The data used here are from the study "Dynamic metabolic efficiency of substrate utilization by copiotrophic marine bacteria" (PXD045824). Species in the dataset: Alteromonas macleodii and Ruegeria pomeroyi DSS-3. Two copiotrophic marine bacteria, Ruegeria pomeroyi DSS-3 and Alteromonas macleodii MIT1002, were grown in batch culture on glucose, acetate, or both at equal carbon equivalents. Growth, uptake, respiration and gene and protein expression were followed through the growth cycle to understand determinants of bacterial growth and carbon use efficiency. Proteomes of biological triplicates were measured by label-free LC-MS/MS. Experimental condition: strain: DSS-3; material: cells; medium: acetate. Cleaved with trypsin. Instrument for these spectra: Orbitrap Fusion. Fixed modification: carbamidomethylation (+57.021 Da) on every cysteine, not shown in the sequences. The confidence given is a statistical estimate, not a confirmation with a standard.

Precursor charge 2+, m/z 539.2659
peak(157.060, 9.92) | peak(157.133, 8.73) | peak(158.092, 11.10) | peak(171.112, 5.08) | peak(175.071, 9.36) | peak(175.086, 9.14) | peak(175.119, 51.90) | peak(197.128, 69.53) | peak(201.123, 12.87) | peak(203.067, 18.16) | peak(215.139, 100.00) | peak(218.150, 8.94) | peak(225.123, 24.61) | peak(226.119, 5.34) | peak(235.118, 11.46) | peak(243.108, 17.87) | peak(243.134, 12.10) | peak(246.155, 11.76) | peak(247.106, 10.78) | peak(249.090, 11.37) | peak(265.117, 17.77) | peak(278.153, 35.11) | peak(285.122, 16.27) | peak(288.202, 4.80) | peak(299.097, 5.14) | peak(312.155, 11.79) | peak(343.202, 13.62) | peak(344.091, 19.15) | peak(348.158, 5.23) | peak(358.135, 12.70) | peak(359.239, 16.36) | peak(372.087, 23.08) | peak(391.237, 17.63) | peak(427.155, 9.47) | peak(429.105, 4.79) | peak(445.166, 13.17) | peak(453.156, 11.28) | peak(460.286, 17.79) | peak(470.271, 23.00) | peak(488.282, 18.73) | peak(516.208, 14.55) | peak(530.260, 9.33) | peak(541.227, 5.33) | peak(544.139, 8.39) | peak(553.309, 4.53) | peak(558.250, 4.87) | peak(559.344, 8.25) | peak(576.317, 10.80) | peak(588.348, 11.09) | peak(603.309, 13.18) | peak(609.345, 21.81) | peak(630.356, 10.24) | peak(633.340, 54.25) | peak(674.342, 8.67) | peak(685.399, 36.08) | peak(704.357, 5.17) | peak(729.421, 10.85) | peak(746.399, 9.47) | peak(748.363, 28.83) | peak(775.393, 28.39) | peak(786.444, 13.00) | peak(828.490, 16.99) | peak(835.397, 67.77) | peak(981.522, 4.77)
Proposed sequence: ELSDGGQIMK - almost certain
Formula: C44H76N12O17S; Mass error: +0.0 ppm; Share of listed intensity explained: 36%; Bond coverage: 6 of 9; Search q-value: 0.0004; Taxon: Ruegeria pomeroyi
Interpreted peaks:
215.139 → a2
835.397 → y8
633.340 → y6
278.153 → y2
748.363 → y7
225.123 → b2-18
243.108 → internal-GGQ
391.237 → y3
358.135 → internal-DGGQ
243.134 → b2
312.155 → b3-18
576.317 → y5
530.260 → p-18^2
541.227 → b6-18